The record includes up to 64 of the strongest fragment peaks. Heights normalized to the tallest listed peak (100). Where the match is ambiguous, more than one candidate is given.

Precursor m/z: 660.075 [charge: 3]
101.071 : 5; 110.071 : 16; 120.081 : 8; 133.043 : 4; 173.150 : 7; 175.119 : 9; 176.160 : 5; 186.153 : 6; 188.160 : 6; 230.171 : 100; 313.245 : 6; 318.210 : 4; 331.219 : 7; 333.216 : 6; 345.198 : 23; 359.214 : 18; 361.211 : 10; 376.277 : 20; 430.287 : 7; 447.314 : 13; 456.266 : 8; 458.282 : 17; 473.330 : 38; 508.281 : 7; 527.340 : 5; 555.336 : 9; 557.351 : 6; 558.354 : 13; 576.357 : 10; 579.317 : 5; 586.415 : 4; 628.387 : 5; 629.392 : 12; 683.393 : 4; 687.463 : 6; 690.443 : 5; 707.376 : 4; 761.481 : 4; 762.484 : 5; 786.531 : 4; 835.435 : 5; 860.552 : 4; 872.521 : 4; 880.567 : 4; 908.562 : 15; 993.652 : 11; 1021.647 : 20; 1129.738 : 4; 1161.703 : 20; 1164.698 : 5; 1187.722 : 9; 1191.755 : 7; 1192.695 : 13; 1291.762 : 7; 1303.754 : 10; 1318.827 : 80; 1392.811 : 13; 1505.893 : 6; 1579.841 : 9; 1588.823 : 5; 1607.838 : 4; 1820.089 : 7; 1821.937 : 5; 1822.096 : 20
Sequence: (tmt)-MFAQQK(tmt)VTLPK(tmt) [firm, 99%]
Modified residues: a TMT 6/10/11-plex tag on the N-terminus, a TMT 6/10/11-plex tag on K6 and a TMT 6/10/11-plex tag on K11; Elemental formula: C83[13C]12H159N18[15N]3O21S; Protein match: Replication factor C subunit 2 (RFC2, P35250); Neutral mass: 1977.203 Da; Residues the ladder does not order: none
Peak annotations: 101.071 = immonium Q | 120.081 = immonium F | 230.171 = whole tag | 333.216 = a1 | 361.211 = b1 | 376.277 = y1 | 473.330 = y2 | 508.281 = b2 | 579.317 = b3 | 586.415 = y3 | 687.463 = y4 | 707.376 = b4 | 786.531 = y5 | 835.435 = b5 | 1164.698 = a6 | 1192.695 = b6 | 1291.762 = b7 | 1392.811 = b8 | 1505.893 = b9

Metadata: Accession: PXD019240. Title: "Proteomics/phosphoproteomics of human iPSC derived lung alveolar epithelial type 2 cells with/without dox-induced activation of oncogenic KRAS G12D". Sample source (organism): Homo sapiens. The sample: strain: iPSC line with NKX2-1 GFP and SFTPC tdTomato reporters; material: iPSC-derived alveolar epithelial type 2 cells; genotype: doxycycline-inducible KRAS G12D in AAVS1; extract: whole proteome; tmt mix: doxycycline vs vehicle. Enzyme used for proteolysis: trypsin. The measurements were made on Q Exactive HF-X. The software merged each recognised isotope cluster into one peak at charge 1.